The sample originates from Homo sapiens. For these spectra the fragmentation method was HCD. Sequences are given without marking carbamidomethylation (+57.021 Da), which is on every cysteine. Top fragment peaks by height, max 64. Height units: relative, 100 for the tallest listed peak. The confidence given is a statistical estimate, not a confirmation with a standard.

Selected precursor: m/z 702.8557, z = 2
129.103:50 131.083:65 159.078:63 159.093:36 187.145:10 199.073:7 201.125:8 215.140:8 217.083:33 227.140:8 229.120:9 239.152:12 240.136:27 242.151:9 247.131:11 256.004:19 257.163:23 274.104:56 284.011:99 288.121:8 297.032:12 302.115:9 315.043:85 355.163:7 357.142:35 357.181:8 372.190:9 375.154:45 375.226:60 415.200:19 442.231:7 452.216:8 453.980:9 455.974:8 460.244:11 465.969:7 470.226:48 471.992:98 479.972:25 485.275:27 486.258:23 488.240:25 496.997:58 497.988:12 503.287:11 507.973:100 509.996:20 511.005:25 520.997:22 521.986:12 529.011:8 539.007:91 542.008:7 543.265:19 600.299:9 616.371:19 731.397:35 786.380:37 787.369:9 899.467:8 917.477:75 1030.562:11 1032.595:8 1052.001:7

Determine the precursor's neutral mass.
Mass (neutral) 1403.697 Da, computed as (m/z − 1.00728) × 2.

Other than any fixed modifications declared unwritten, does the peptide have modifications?
Modifications to report: none.

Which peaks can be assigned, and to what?
- y2 +DL, 247.131
- y3 +K, 375.226
- y4 +Q, 503.287
- y5 +I, 616.371
- y6 +D, 731.397
- y7 +W, 917.477
- y8 +L, 1030.562
- b2 +SA, 159.078
- b3 +D, 274.104
- b4 +T, 375.154
- b5 +L, 488.240
- y2-H2O, 229.120
- y4-H2O, 485.275
- y4-NH3, 486.258
- y7-H2O, 899.467
- b4-H2O, 357.142
- b5-H2O, 470.226
- a2, 131.083
- a5, 460.244
- int ADT, 288.121
- int DIQ, 357.181
- int QKD, 372.190
- int LWD, 415.200
- Imm-W, 159.093

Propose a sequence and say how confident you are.
SADTLWDIQKDL
Estimated confidence: 0.99
Alternative assignments: -